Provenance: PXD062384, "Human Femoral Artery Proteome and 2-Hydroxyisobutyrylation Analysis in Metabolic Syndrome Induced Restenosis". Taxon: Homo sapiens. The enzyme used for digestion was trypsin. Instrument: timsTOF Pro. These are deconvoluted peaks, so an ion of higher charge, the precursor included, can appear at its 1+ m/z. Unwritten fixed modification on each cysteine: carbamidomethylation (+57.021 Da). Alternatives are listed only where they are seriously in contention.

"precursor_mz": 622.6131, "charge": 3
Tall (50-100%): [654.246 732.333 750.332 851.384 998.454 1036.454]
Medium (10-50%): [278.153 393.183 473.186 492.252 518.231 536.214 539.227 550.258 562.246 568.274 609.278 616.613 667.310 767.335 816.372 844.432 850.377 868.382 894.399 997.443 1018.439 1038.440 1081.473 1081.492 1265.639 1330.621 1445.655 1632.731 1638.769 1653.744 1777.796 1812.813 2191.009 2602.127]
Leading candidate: GHGATN(deam)DLTFTEEVDMK
Confidence: 0.90
Also possible: none
Mods: deamidation on N6
Calculated mass: 1864.8149 Da
Precursor mass error: +1.4 ppm
Intensity explained: 58%
Bond coverage: 9 of 16
Taxon: Homo sapiens
Peak assignments:
| m/z | ion |
|---|---|
| 278.153 | y2+ |
| 393.183 | y3+ |
| 492.252 | y4+ |
| 750.332 | y6+ |
| 851.384 | y7+ |
| 998.454 | y8+ |
| 550.258 | y9++ |
| 539.227 | b6+ |
| 654.246 | b7+ |
| 767.335 | b8+ |
| 868.382 | b9+ |
| 732.333 | y6-H2O+ |
| 1081.492 | y9-H2O+ |
| 1653.744 | y15-H2O+ |
| 850.377 | b9-H2O+ |
| 997.443 | b10-H2O+ |
| 616.613 | prec-H2O+++ |